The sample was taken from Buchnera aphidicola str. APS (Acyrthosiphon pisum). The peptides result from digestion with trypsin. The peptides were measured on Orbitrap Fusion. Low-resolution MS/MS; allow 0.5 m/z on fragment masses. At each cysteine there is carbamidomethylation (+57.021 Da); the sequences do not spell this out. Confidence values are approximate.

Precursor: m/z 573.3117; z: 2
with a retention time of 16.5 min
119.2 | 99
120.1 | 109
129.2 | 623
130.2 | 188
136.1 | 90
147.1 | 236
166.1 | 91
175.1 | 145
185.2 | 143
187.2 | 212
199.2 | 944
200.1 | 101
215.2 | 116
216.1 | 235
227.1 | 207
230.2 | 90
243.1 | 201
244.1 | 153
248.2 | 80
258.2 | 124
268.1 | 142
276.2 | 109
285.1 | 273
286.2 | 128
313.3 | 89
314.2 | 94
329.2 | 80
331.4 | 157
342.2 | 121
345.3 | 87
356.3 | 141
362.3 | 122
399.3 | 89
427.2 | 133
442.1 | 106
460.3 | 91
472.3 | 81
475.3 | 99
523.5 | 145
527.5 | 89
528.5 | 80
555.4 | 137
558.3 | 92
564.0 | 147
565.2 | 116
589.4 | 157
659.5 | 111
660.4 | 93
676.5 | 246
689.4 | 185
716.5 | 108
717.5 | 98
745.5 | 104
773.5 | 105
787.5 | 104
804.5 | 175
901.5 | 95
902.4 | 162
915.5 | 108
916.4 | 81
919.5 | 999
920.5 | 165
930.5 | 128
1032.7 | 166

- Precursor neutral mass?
  The expression (m/z − 1.00728) × 2 evaluates to 1144.609 Da.

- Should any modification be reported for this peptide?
  No.

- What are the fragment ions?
  129.2 (y1-H2O), 147.1 (y1), 199.2 (a2), 227.1 (b2), 230.2 (y2-H2O), 248.2 (y2), 314.2 (a3), 342.2 (b3), 345.3 (y3-NH3), 362.3 (y3), 460.3 (y8^2), 475.3 (y4), 589.4 (y5), 676.5 (y6), 804.5 (y7), 901.5 (y8-H2O), 902.4 (y8-NH3), 919.5 (y8), 920.5 (y8 iso1)

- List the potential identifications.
  #1 IIDQSNLNTK (high, 99%)

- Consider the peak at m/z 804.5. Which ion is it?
  It is y7 at m/z 804.5: the last 7 residues (QSNLNTK), charge 1+.

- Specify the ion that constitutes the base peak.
  m/z: 919.5 | Ion: y8 | Description: the last 8 residues (DQSNLNTK), charge 1+